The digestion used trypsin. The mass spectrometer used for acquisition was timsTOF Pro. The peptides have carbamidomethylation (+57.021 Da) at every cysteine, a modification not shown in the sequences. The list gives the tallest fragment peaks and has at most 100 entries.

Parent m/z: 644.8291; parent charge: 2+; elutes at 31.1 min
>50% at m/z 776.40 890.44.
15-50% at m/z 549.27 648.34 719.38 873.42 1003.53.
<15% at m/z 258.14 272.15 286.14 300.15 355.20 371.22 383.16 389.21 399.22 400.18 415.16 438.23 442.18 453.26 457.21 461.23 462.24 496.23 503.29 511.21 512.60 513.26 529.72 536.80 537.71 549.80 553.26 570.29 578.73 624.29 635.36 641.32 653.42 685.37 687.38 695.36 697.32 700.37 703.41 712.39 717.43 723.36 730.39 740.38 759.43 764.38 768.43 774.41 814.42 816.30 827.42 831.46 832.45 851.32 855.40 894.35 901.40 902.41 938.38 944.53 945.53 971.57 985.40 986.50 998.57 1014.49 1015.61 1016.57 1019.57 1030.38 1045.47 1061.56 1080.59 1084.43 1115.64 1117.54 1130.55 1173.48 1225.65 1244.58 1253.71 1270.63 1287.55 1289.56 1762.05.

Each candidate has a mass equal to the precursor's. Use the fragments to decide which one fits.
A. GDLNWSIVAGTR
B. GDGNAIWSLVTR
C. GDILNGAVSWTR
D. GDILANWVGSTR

Answer: C
b and y ions matched: 5 for A, 2 for B, 14 for C and 4 for D.

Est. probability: 0.99
Fragment matches: a_3 = 258.14; b_3 = 286.14; a_4 = 371.22; b_4 = 399.22; y_3 = 462.24; b_5-NH3 = 496.23; b_5 = 513.26; y_4 = 549.27; y_10-H2O²⁺ = 549.80; b_6-NH3 = 553.26; b_6 = 570.29; b_7-NH3 = 624.29; b_7 = 641.32; y_5 = 648.34; a_8 = 712.39; y_6 = 719.38; b_8-NH3 = 723.36; b_8 = 740.38; y_7 = 776.40; b_9 = 827.42; y_8-NH3 = 873.42; y_8 = 890.44; y_9-NH3 = 986.50; y_9 = 1003.53